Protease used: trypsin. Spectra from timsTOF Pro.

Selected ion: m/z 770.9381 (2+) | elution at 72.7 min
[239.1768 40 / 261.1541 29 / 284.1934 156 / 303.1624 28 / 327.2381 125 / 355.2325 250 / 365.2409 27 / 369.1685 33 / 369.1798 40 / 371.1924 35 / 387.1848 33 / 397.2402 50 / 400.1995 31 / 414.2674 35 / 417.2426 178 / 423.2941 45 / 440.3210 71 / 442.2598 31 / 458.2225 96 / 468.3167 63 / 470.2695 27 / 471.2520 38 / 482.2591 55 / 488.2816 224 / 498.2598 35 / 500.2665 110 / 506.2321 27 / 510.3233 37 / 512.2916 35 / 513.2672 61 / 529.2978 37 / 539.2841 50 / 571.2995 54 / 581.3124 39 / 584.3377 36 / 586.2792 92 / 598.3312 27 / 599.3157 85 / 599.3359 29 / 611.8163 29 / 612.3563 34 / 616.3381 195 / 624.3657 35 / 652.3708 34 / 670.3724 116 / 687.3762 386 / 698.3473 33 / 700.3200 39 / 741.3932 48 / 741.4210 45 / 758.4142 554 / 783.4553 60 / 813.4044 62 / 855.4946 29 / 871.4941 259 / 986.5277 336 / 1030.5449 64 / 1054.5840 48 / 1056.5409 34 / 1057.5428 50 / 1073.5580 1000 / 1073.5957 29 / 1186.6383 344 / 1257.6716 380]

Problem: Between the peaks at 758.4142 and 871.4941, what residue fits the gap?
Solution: Observed 113.0799, residue mass 113.0841, matched to leucine or isoleucine (L/I).

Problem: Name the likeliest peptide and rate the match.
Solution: GIIALSDIAAQAGVNK (0.99)

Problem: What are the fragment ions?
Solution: 261.1541 [y2] | 284.1934 [b3] | 327.2381 [a4] | 355.2325 [b4] | 371.1924 [y8-NH3++] | 387.1848 [int(ALSD)] | 417.2426 [y4] | 440.3210 [a5] | 468.3167 [b5] | 471.2520 [y5-NH3] | 488.2816 [y5] | 599.3157 [y6-NH3] | 616.3381 [y6] | 652.3708 [b7-H2O] | 670.3724 [b7] | 687.3762 [y7] | 741.3932 [y8-NH3] | 758.4142 [y8] | 783.4553 [b8] | 871.4941 [y9] | 986.5277 [y10] | 1056.5409 [y11-NH3] | 1073.5580 [y11] | 1186.6383 [y12] | 1257.6716 [y13]

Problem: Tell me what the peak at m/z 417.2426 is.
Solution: The ion y4 gives the peak at m/z 417.2426; it corresponds to the last 4 residues (GVNK), charge 1+.

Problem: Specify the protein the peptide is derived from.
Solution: Cartilage acidic protein 1a (CRTAC1, A0A673WLT5, Salmo trutta), residues 218 to 233.